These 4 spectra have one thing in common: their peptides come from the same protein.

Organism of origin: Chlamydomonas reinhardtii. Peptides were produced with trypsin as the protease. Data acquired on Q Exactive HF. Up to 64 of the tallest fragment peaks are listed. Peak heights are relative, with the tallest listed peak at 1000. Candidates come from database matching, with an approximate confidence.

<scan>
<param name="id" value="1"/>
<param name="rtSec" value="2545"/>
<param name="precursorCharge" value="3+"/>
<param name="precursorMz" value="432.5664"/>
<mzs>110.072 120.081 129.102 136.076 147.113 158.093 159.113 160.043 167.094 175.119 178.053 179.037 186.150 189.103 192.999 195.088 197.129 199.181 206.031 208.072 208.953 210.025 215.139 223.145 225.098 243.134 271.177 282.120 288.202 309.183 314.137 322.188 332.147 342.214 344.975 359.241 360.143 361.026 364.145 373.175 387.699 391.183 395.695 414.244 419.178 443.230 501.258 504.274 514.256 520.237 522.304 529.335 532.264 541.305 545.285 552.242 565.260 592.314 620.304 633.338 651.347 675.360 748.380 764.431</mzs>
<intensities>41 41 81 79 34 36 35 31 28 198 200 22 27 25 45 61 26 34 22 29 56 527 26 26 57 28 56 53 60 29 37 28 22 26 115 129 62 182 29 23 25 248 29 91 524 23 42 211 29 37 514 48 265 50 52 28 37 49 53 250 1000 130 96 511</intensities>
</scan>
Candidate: SHGHIIEYALR 99%
Peak identities: 175.119: y1 +R, 288.202: y2 +L, 359.241: y3 +A, 522.304: y4 +Y, 651.347: y5 +E, 764.431: y6 +I, 225.098: b2 +SH, 282.120: b3 +G, 419.178: b4 +H, 532.264: b5 +I, 387.699: b7++ +IE, 158.093: y1-NH3, 271.177: y2-NH3, 342.214: y3-NH3, 633.338: y5-H2O, 514.256: b5-H2O, 391.183: a4, 167.094: internal HG-CO, 195.088: internal HG, 215.139: internal IE-CO, 243.134: internal IE, 332.147: internal HGH, 110.072: imm. H, 136.076: imm. Y

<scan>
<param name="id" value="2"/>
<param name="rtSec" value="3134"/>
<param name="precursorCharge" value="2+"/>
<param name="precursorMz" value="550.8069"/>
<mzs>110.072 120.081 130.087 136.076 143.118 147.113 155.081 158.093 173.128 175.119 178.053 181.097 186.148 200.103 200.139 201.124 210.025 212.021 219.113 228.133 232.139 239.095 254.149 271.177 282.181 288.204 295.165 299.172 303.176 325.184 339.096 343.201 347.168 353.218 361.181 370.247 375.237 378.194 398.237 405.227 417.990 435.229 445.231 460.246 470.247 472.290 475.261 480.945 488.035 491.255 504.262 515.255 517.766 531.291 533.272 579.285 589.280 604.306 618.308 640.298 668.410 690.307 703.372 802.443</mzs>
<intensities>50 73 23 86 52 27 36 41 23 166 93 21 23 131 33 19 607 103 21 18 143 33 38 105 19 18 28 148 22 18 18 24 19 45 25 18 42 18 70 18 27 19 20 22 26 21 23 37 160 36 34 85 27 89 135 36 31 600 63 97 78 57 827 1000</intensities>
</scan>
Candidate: GAAVVVGSLDGR 99%
Peak identities: 175.119: y1 +R, 232.139: y2 +G, 347.168: y3 +D, 460.246: y4 +L, 604.306: y6 +GS, 703.372: y7 +V, 802.443: y8 +V, 200.103: b3 +GAA, 299.172: b4 +V, 398.237: b5 +V, 158.093: y1-NH3, 271.177: a4, 370.247: a5, 173.128: internal SL-CO, 201.124: internal SL

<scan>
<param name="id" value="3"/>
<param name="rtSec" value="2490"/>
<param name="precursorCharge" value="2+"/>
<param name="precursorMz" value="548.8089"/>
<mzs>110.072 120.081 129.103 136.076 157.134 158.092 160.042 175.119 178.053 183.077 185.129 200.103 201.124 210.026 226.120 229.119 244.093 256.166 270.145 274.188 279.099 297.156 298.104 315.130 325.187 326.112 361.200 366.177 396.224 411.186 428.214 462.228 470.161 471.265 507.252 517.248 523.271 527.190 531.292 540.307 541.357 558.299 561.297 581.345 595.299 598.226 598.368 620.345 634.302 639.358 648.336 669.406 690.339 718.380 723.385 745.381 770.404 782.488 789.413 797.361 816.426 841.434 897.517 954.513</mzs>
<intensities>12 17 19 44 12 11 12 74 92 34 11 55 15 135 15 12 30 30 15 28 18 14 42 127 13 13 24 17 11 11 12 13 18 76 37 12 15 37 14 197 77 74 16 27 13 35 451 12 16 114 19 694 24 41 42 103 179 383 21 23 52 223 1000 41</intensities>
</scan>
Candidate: AQDLAGPAVVR 99%
Peak identities: 175.119: y1 +R, 274.188: y2 +V, 598.368: y6, 669.406: y7 +A, 782.488: y8 +L, 897.517: y9 +D, 200.103: b2 +AQ, 315.130: b3 +D, 428.214: b4 +L, 158.092: y1-NH3, 581.345: y6-NH3, 183.077: b2-NH3, 298.104: b3-NH3, 411.186: b4-NH3, 157.134: internal LA-CO, 185.129: internal LA, 201.124: internal DL-CO, 226.120: internal AGP, 229.119: internal DL, 244.093: internal QD, 297.156: internal AGPA, 325.187: internal GPAV

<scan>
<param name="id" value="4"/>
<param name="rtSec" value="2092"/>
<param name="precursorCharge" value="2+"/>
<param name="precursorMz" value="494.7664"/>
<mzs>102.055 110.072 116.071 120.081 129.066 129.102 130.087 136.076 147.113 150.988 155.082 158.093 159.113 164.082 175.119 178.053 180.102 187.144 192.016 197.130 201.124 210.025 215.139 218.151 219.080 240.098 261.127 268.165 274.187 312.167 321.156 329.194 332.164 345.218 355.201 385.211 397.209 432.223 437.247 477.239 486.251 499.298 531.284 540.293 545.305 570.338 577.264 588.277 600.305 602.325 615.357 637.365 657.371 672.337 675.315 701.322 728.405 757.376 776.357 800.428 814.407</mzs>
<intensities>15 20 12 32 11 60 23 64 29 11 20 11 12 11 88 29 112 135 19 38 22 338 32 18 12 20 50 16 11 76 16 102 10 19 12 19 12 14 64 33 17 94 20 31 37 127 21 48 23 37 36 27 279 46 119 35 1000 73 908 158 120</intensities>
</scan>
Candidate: LM[Oxidation]ASAGIPGR 99%
Peak identities: 175.119: y1 +R, 329.194: y3 +PG, 499.298: y5 +GI, 570.338: y6 +A, 657.371: y7 +S, 728.405: y8 +A, 261.127: b2 +LM[Oxidation], 332.164: b3 +A, 814.407: b9, 158.093: y1-NH3, 312.167: y3-NH3, 197.130: b2-CH4SO, 268.165: b3-CH4SO, 355.201: b4-CH4SO, 486.251: parent-NH3++, 129.066: internal AG, 155.082: internal PG, 219.080: internal M[Oxidation]A

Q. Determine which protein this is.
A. DUF676 domain-containing protein (CHLRE_05g233850v5, A0A2K3DRS6).

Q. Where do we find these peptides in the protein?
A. GAAVVVGSLDGR (360-371), LMASAGIPGR (377-386), AQDLAGPAVVR (911-921), SHGHIIEYALR (1021-1031).

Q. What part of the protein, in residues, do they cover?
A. 44 of 1035 residues, which is 4%.